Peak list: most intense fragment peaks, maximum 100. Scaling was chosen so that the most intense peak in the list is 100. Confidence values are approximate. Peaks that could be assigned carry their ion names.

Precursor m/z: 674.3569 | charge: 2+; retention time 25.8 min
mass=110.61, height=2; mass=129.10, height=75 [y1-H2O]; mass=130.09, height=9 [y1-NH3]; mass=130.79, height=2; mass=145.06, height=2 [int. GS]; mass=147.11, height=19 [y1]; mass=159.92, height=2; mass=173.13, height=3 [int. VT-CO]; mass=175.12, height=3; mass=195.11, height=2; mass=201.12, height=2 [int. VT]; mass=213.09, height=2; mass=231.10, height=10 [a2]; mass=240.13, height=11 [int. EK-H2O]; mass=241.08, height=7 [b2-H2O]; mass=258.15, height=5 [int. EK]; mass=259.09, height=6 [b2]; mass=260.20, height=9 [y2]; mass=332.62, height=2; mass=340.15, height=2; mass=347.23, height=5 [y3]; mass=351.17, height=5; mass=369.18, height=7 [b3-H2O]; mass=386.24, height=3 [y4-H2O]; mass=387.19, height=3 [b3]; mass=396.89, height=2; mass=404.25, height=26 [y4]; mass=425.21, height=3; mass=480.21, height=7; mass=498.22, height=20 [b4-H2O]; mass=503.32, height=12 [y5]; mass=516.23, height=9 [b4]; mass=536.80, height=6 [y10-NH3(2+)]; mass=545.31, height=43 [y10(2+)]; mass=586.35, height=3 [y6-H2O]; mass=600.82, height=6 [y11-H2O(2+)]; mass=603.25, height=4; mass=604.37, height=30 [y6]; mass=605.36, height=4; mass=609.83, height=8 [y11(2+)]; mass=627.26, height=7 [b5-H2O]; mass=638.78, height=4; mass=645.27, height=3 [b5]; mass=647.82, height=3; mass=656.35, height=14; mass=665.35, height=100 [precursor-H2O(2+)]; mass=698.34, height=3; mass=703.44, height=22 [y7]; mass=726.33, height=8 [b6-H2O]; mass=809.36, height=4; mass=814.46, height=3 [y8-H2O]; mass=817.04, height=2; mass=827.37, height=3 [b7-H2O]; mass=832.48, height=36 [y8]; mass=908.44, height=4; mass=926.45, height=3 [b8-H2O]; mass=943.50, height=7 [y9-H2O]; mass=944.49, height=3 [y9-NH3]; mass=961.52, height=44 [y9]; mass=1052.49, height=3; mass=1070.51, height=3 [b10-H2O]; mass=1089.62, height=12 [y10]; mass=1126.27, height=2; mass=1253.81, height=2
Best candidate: EEKEEVTVGSLK
Probability correct: 99%
Monoisotopic mass: 1346.6929 Da
Backbone bonds with an ion: 11 of 11
Source protein: Stimulator of interferon genes protein (STING1, Q86WV6)
Measured neutral mass: 1346.699 Da
Order taken from the database: none

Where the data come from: organism=Homo sapiens. Enzymatic digestion was performed using trypsin. Mass spectrometer Q Exactive, fragmentation HCD.